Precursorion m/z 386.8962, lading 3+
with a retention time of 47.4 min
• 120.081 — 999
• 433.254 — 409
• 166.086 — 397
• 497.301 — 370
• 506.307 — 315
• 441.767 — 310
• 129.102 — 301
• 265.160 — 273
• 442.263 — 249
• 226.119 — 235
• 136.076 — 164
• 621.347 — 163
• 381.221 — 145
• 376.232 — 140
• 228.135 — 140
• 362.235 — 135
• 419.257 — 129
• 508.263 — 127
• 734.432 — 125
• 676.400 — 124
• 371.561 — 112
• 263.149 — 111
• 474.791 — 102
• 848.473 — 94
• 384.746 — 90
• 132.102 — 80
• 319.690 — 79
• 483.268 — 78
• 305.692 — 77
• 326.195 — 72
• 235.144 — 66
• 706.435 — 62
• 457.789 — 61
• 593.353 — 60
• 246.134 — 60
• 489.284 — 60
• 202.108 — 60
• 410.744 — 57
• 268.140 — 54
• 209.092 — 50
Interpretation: (pyro)-QRTRLLNKF
Estimated probability: 0.99
PTMs: cyclisation to pyroglutamate on the N-terminus
Elemental formula: C52H87N17O13
Theoretical neutral mass: 1157.6669 Da
Error: -0.1 ppm
Share of listed intensity explained: 50%
Backbone bonds with an ion: 6 of 8
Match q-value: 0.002
Species: Homo sapiens
Precursor neutral mass: 1157.667 Da
Stretches of unproven order: Q1-R2, T3-R4
Fragment ions: 120.08 = imm. F; 166.09 = y1; 228.14 = int(LN); 263.15 = b4++; 268.14 = b2; 319.69 = b5++; 376.23 = b6++; 381.22 = parent-NH3+++; 433.25 = b7++; 497.30 = b8++; 508.26 = b4-NH3; 621.35 = b5-NH3; 734.43 = b6-NH3; 848.47 = b7-NH3

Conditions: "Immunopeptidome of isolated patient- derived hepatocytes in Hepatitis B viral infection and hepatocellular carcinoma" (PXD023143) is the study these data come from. The analysed material came from Homo sapiens. No protease digestion was performed before the peptides were measured. These are HCD spectra acquired on Orbitrap Fusion Lumos.